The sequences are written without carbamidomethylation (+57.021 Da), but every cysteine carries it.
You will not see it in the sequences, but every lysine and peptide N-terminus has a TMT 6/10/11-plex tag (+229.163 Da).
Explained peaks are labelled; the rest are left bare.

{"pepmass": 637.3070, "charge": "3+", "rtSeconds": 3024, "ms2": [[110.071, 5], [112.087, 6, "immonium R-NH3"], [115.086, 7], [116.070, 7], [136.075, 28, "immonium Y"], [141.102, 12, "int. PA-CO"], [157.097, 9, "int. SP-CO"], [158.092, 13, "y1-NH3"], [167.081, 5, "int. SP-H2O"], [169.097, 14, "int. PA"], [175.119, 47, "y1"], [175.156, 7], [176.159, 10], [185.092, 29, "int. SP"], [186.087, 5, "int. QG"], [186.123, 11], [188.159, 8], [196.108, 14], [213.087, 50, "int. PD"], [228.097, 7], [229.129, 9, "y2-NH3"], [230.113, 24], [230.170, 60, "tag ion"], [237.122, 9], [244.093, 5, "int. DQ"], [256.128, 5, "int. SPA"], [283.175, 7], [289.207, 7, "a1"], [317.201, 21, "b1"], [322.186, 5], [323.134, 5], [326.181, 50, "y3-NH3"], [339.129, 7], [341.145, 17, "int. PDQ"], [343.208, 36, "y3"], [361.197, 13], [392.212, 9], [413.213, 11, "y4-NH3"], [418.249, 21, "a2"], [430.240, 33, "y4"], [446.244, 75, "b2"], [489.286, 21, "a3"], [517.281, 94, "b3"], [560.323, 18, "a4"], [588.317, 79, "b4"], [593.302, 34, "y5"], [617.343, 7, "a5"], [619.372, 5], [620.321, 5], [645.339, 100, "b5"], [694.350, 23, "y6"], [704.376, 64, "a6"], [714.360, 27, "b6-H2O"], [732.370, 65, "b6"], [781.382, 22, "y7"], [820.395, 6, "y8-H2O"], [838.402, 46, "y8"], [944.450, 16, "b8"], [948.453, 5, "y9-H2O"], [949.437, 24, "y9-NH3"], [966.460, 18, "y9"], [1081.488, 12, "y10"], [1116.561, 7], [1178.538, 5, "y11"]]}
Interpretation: SEAAGSPDQGSTYSPAR, probability 99%
Backbone bonds with an ion: 15 of 16 | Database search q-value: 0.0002 | Source protein: Chloride channel CLIC-like protein 1 (CLCC1, Q96S66) | Taxon: Homo sapiens | Measured neutral mass: 1908.899 Da | Order not fixed by the main ion series: P15-A16

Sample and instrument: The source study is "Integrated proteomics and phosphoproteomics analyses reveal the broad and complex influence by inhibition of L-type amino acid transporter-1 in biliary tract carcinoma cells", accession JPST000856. The sample is from Homo sapiens. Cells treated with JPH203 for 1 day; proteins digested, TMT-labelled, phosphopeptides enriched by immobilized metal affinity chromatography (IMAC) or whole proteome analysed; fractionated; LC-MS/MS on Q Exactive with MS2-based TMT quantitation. Experimental condition: strain: KKU-213; material: biliary tract cancer cells; extract: whole proteome. Protease for the digest: trypsin. MS/MS acquired on Q Exactive.